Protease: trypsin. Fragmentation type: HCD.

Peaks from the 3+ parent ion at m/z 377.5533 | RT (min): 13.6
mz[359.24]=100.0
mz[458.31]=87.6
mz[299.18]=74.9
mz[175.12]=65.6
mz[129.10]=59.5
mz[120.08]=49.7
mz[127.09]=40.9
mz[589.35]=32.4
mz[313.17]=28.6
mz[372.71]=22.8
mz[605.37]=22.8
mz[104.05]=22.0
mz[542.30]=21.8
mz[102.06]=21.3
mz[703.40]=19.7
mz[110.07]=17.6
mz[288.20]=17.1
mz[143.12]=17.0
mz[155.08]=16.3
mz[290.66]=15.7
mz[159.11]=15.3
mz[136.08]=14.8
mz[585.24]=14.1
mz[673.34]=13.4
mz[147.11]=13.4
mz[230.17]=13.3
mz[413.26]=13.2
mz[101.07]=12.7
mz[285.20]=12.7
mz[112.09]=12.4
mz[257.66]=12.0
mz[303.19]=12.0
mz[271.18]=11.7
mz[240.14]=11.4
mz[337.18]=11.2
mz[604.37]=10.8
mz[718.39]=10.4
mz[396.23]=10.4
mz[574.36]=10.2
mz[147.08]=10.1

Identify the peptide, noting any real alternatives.
RKQEMVALR (prob. 99%)

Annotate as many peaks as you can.
y_3 at 359.24, y_4 at 458.31, y_1 at 175.12, y_5 at 589.35, Imm-M at 104.05, b_4 at 542.30, Imm-E at 102.06, y_2 at 288.20, b_5 at 673.34, b_3 at 413.26, Imm-Q at 101.07, b_2 at 285.20, Imm-R-NH3 at 112.09, y_2-NH3 at 271.18, b_5 2+ at 337.18, y_6 at 718.39, b_3-NH3 at 396.23

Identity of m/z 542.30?
The ion observed at m/z 542.30 is b_4. It represents the first 4 residues (RKQE), charge 1+.

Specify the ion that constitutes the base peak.
m/z 359.24 corresponds to y_3, i.e. the last 3 residues (ALR), charge 1+.

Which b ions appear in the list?
b2, b3, b4 and b5.